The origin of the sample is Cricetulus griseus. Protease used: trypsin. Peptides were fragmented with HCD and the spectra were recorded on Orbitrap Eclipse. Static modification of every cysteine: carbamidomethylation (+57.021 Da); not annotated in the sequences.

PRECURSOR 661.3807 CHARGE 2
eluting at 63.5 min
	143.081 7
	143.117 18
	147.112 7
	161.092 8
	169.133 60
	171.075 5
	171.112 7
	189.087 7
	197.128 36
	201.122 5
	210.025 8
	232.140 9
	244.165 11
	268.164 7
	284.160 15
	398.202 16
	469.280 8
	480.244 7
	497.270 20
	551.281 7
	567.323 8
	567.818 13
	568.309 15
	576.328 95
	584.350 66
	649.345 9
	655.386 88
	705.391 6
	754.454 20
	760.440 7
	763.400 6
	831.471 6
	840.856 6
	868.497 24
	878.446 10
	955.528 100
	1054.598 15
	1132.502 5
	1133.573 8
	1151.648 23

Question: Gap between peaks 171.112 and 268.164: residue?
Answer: gap=97.052; residue=proline (P); residue mass=97.053

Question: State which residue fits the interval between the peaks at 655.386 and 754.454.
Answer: The residue mass of valine (V) is 99.068, which matches the gap of 99.068.

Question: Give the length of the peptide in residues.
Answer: Number of residues: 14.

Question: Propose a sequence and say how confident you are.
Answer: AVPVSNVAPAAIGR
ID confidence: very high, 99%
Other candidates: -

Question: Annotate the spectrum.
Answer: {"internal AA": 143.08, "a2": 143.12, "internal VP-CO": 169.13, "b2": 171.11, "internal VP": 197.13, "y2": 232.14, "b3": 268.16, "internal PVS": 284.16, "internal PVSN": 398.20, "internal PVSNV": 497.27, "b6-NH3": 551.28, "y6-NH3": 567.32, "y12-NH3 2+": 567.82, "b6": 568.31, "y12 2+": 576.33, "y6": 584.35, "y7": 655.39, "y8": 754.45, "y9": 868.50, "y10": 955.53, "y11": 1054.60, "y12": 1151.65}

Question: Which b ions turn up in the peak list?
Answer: b2, b3 and b6.

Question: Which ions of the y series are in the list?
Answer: y2, y6, y7, y8, y9, y10, y11 and y12.